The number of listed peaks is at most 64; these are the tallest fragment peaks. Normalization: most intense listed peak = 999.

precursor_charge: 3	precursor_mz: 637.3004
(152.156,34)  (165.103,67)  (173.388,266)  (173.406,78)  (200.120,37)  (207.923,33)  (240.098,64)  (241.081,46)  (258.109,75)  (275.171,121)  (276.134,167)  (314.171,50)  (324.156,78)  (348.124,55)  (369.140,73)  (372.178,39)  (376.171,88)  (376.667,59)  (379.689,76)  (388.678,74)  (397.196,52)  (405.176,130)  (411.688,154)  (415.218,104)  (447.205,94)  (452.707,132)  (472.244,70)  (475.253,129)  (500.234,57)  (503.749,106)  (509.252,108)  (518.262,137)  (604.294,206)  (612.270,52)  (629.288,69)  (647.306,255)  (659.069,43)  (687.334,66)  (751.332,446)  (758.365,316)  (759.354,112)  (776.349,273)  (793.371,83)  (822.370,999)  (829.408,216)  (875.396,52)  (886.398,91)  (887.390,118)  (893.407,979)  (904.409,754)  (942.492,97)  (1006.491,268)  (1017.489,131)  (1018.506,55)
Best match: FQELEEQLAAM(+15.99)EAEGAK
Estimated probability: 99%
Modifications: oxidation on M11 | Monoisotopic mass: 1908.8775 Da | Explained intensity: 74% | Bonds covered: 12 of 16 | Residues whose order the peaks leave open: F1-Q2, A13-E14, G15-K17
Fragment ions:
internal QE-18: 240.098
internal QE: 258.109
y3: 275.171
b2: 276.134
internal AM(+15.99)E: 348.124
internal ELE: 372.178
y7^2+: 376.171
y8-64^2+: 379.689
b3: 405.176
y8^2+: 411.688
y9^2+: 447.205
y5: 475.253
internal QELE: 500.234
y10^2+: 503.749
b4: 518.262
y6: 604.294
b5: 647.306
y7-64: 687.334
y7: 751.332
b6: 776.349
y8: 822.370
y9-64: 829.408
y9-18: 875.396
b7-18: 886.398
y9: 893.407
b7: 904.409
y10-64: 942.492
y10: 1006.491
b8: 1017.489

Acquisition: Material from Ferrimicrobium acidiphilum DSM 19497 was analysed. Proteolytic enzyme: trypsin. Instrument and fragmentation method: Orbitrap Fusion, HCD.